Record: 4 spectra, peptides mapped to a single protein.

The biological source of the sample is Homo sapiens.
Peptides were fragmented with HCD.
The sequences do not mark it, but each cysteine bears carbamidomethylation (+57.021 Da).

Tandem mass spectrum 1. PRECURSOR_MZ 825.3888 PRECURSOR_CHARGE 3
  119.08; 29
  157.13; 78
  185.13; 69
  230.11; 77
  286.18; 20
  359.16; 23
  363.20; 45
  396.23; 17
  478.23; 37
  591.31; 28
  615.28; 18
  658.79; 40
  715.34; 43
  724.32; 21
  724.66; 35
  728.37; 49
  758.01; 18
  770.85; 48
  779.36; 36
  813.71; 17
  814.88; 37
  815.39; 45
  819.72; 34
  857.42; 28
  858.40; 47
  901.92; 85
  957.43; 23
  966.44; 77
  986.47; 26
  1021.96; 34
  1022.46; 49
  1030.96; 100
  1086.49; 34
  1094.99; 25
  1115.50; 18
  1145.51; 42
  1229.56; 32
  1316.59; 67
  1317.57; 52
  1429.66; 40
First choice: ALTQEESSAQLSNEEEHLDSTR
Confidence: 99%
Next best: nothing close
Ions assigned:
  119.08; 29 (unassigned)
  157.13; 78 (a2)
  185.13; 69 (b2)
  230.11; 77 (int(TQ))
  286.18; 20 (b3)
  359.16; 23 (int(TQE))
  363.20; 45 (y3)
  396.23; 17 (b4-H2O)
  478.23; 37 (y4)
  591.31; 28 (y5)
  615.28; 18 (y10(2+))
  658.79; 40 (y11(2+))
  715.34; 43 (y12(2+))
  724.32; 21 (unassigned)
  724.66; 35 (unassigned)
  728.37; 49 (y6)
  758.01; 18 (unassigned)
  770.85; 48 (y13-NH3(2+))
  779.36; 36 (y13(2+))
  813.71; 17 (unassigned)
  814.88; 37 (y14(2+))
  815.39; 45 (y14(2+) isotope)
  819.72; 34 (precursor-NH3(3+))
  857.42; 28 (y7)
  858.40; 47 (y15(2+))
  901.92; 85 (y16(2+))
  957.43; 23 (y17-H2O(2+))
  966.44; 77 (y17(2+))
  986.47; 26 (y8)
  1021.96; 34 (y18-H2O(2+))
  1022.46; 49 (y18-NH3(2+))
  1030.96; 100 (y18(2+))
  1086.49; 34 (y19-NH3(2+))
  1094.99; 25 (y19(2+))
  1115.50; 18 (y9)
  1145.51; 42 (y20(2+))
  1229.56; 32 (y10)
  1316.59; 67 (y11)
  1317.57; 52 (unassigned)
  1429.66; 40 (y12)

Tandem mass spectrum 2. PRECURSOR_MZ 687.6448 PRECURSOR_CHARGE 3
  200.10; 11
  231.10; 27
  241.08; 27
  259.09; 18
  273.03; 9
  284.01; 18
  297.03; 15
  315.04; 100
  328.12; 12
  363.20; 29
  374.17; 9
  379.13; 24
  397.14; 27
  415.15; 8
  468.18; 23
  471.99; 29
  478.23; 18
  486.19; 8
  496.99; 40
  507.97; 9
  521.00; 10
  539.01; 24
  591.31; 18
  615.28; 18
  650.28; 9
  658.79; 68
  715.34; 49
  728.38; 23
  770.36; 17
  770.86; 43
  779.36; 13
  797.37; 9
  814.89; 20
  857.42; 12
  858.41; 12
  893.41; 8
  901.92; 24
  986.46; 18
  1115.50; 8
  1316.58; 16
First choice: EESSAQLSNEEEHLDSTR
Confidence: 99%
Next best: nothing close
Ions assigned:
  200.10; 11 (int(AQ))
  231.10; 27 (a2)
  241.08; 27 (b2-H2O)
  259.09; 18 (b2)
  273.03; 9 (unassigned)
  284.01; 18 (unassigned)
  297.03; 15 (unassigned)
  315.04; 100 (unassigned)
  328.12; 12 (b3-H2O)
  363.20; 29 (y3)
  374.17; 9 (int(SSAQ))
  379.13; 24 (unassigned)
  397.14; 27 (unassigned)
  415.15; 8 (b4-H2O)
  468.18; 23 (unassigned)
  471.99; 29 (unassigned)
  478.23; 18 (y4)
  486.19; 8 (b5-H2O)
  496.99; 40 (unassigned)
  507.97; 9 (unassigned)
  521.00; 10 (unassigned)
  539.01; 24 (unassigned)
  591.31; 18 (y5)
  615.28; 18 (y10(2+))
  650.28; 9 (y11-NH3(2+))
  658.79; 68 (y11(2+))
  715.34; 49 (y12(2+))
  728.38; 23 (y6)
  770.36; 17 (y13-H2O(2+))
  770.86; 43 (y13-NH3(2+))
  779.36; 13 (y13(2+))
  797.37; 9 (unassigned)
  814.89; 20 (y14(2+))
  857.42; 12 (y7)
  858.41; 12 (unassigned)
  893.41; 8 (y16-NH3(2+))
  901.92; 24 (y16(2+))
  986.46; 18 (y8)
  1115.50; 8 (y9)
  1316.58; 16 (y11)

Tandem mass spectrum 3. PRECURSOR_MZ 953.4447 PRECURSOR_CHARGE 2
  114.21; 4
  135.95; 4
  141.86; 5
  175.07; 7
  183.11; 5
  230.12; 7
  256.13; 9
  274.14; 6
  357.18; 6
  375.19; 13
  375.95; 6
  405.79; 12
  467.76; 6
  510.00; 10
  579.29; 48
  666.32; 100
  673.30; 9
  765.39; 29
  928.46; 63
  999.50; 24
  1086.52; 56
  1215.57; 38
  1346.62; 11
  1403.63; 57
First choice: SSVTQGMESAYVSPSGYR
Confidence: 99%
Next best: nothing close
Ions assigned:
  114.21; 4 (unassigned)
  135.95; 4 (unassigned)
  141.86; 5 (unassigned)
  175.07; 7 (b2)
  183.11; 5 (unassigned)
  230.12; 7 (int(TQ))
  256.13; 9 (b3-H2O)
  274.14; 6 (b3)
  357.18; 6 (b4-H2O)
  375.19; 13 (b4)
  375.95; 6 (unassigned)
  405.79; 12 (unassigned)
  467.76; 6 (unassigned)
  510.00; 10 (unassigned)
  579.29; 48 (y5)
  666.32; 100 (y6)
  673.30; 9 (b7-H2O)
  765.39; 29 (y7)
  928.46; 63 (y8)
  999.50; 24 (y9)
  1086.52; 56 (y10)
  1215.57; 38 (y11)
  1346.62; 11 (y12)
  1403.63; 57 (y13)

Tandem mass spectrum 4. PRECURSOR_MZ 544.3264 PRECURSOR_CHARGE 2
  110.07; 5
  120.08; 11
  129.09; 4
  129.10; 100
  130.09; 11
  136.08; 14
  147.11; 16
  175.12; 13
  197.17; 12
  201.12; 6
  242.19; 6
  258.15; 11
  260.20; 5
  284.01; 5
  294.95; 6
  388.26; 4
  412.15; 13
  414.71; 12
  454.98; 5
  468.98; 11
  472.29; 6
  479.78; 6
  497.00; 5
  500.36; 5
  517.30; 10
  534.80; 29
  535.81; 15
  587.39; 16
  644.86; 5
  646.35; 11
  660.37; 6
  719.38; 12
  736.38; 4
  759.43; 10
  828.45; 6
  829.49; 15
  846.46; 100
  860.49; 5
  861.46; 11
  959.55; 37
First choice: KISLEEQLK
Confidence: 99%
Next best: nothing close
Ions assigned:
  110.07; 5 (unassigned)
  120.08; 11 (unassigned)
  129.09; 4 (unassigned)
  129.10; 100 (y1-H2O)
  130.09; 11 (y1-NH3)
  136.08; 14 (unassigned)
  147.11; 16 (y1)
  175.12; 13 (unassigned)
  197.17; 12 (unassigned)
  201.12; 6 (unassigned)
  242.19; 6 (b2)
  258.15; 11 (unassigned)
  260.20; 5 (y2)
  284.01; 5 (unassigned)
  294.95; 6 (unassigned)
  388.26; 4 (y3)
  412.15; 13 (unassigned)
  414.71; 12 (unassigned)
  454.98; 5 (unassigned)
  468.98; 11 (unassigned)
  472.29; 6 (unassigned)
  479.78; 6 (unassigned)
  497.00; 5 (unassigned)
  500.36; 5 (unassigned)
  517.30; 10 (y4)
  534.80; 29 (unassigned)
  535.81; 15 (precursor-NH3(2+))
  587.39; 16 (unassigned)
  644.86; 5 (unassigned)
  646.35; 11 (y5)
  660.37; 6 (unassigned)
  719.38; 12 (unassigned)
  736.38; 4 (unassigned)
  759.43; 10 (y6)
  828.45; 6 (b7)
  829.49; 15 (unassigned)
  846.46; 100 (y7)
  860.49; 5 (unassigned)
  861.46; 11 (unassigned)
  959.55; 37 (y8)

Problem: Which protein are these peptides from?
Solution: Rab GTPase-binding effector protein 1 (RABEP1, Q15276).

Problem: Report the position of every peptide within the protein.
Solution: ALTQEESSAQLSNEEEHLDSTR (351-372), EESSAQLSNEEEHLDSTR (355-372), SSVTQGMESAYVSPSGYR (491-508), KISLEEQLK (776-784).

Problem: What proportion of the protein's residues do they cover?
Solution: Coverage by residue: 49 of 862 (6%).